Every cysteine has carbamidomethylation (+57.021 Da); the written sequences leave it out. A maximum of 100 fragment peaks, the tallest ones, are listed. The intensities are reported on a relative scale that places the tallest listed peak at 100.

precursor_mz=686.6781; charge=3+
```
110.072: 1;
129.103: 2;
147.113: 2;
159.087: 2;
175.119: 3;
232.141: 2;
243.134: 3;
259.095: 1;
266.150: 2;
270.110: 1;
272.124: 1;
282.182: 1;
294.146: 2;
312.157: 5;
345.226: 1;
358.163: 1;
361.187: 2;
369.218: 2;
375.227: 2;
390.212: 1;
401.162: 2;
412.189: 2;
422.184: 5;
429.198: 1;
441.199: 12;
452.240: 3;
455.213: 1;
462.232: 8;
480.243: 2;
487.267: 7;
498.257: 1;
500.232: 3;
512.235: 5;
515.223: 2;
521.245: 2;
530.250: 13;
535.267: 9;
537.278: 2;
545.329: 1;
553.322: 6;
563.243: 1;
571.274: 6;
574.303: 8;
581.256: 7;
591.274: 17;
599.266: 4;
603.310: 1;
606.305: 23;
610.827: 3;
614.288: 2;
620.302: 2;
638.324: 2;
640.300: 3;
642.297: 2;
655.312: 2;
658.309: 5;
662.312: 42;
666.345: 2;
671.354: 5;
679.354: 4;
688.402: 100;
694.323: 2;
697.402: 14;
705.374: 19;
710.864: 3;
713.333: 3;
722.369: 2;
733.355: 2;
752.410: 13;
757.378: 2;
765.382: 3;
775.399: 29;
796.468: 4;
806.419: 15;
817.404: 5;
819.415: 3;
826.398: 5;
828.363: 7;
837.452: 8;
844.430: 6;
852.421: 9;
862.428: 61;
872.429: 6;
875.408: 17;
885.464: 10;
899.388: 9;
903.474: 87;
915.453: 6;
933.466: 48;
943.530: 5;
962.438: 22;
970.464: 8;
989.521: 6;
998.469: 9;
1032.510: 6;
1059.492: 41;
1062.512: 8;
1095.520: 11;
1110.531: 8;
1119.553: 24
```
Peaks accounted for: y1 +R (175.119), y3 +SC (422.184), y4 +I (535.267), y5 +A (606.305), y6 +V (705.374), y7 +T (806.419), y8 +P (903.474), y8^2 (452.240), y9 +E (1032.510), y10 +S (1119.553), b3 +AAE (272.124), b4 +E (401.162), b5 +V (500.232), b6 +A (571.274), b7 +S (658.309), b9 +PA (826.398), y8-H2O (885.464), b7-H2O (640.300), int. PAL (282.182), int. EEV (358.163), int. AEEV (429.198), int. PALSE (498.257)
Best match: AAEEVASPALSEPTVAISCR
How sure: secure, 99%
Also possible: none found
Mods: only the fixed ones
Formula: C86H144N24O32S
Matched intensity: 26%
From protein: Nucleolar protein NOP5, putative (BN1205_043760, B9QF67)
Residues: 394-413
Neutral mass: 2057.012 Da
Order not fixed by the main ion series: A1-E3, P8-A9, S18-C19

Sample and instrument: The study's record names Homo sapiens and Toxoplasma gondii RH. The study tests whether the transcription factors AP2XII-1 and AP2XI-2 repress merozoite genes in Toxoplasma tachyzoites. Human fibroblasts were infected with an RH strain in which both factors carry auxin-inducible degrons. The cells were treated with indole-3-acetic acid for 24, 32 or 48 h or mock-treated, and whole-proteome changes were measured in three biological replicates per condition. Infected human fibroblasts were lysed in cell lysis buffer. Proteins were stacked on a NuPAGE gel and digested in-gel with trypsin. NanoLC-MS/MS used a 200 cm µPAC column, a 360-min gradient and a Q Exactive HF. Experimental condition: strain: RH AP2XII-1 mAID / AP2XI-2 mAID; material: infected human foreskin fibroblast cells; genotype: AP2XII-1 and AP2XI-2 conditional double knockdown (auxin-inducible degron); treatment: indole-3-acetic acid (AP2 depletion); time: 48 h; medium: DMEM with 10% fetal bovine serum. Enzyme used for proteolysis: trypsin. Mass spectrometer: Q Exactive HF.